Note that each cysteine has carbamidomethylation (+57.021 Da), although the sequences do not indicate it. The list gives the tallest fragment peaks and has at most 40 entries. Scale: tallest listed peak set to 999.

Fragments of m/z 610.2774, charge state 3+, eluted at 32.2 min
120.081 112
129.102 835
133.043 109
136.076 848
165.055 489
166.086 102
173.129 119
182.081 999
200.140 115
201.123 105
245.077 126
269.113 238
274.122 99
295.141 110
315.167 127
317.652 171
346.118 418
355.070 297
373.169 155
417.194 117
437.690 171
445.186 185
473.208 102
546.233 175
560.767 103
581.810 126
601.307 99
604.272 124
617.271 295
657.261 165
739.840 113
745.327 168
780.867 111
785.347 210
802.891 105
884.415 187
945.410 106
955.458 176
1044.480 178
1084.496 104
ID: CGKEAAQEAVKLCDSY 99%
Formula: C75H121N21O28S2; Protein: Heterogeneous nuclear ribonucleoprotein R (HNRNPR, O43390); Species: Homo sapiens; Precursor neutral mass: 1827.810 Da; Stretches of unproven order: C1-A5, L12-D14
Annotated peaks:
a1 133.043
imm. Y 136.076
y1 182.081
y2 269.113
internal-LC 274.122
internal-GKE 315.167
b7^2 373.169
b8^2 437.690
b9^2 473.208
b5 546.233
precursor-18^3 604.272
b6 617.271
y5 657.261
b7 745.327
b14^2 780.867
y6 785.347
y7 884.415
b9 945.410
y8 955.458
b10 1044.480
y9 1084.496

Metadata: organism=Homo sapiens. Sample conditions: strain: HEK 293T; extract: chymotrypsin digest. Proteins were subjected to digestion with chymotrypsin. The mass spectrometer used was Q Exactive, with HCD as the fragmentation method.